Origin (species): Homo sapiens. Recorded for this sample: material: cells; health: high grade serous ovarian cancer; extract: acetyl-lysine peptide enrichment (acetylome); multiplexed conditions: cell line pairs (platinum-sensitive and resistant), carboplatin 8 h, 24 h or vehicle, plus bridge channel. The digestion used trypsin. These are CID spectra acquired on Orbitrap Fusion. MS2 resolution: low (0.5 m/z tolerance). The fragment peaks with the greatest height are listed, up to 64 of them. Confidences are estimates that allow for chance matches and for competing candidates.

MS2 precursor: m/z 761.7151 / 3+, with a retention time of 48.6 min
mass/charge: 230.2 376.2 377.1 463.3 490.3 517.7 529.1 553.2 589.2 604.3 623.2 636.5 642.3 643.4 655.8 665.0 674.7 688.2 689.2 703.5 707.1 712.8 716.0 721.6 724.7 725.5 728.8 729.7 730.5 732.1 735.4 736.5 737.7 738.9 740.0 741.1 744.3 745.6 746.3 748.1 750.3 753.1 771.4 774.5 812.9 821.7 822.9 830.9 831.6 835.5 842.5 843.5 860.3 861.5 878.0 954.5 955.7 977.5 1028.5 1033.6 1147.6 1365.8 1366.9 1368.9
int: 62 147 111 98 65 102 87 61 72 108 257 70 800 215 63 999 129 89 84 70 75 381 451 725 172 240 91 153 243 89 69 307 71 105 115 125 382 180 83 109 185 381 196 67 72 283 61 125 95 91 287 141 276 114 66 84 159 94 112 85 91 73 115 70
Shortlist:
* (tmt)-ETEVGDPAGNELAEPEAK(ac)R 99%
Formula: C93[13C]4H156N25[15N]O37 | Mass error: +0.2 ppm | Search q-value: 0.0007 | Protein: tRNA-dihydrouridine(47) synthase [NAD(P)(+)]-like (DUS3L, Q96G46) | Species: Homo sapiens | Neutral mass: 2282.123 Da | Order not shown by the fragments: E1-E3, P7-A8, G9-E11, P15-R19
Fragment matches: y5+ (642.3), y6+ (771.4), y7+ (842.5), y8+ (955.7), y13++ (712.8), b3+ (589.2), b4+ (688.2), b5+ (745.6), b6+ (860.3), b8+ (1028.5), b11++ (665.0), b12++ (721.6), b14++ (821.7), y13-H2O++ (703.5), b13-H2O++ (748.1), y5+ iso1 (643.4), y7+ iso1 (843.5), b6+ iso1 (861.5)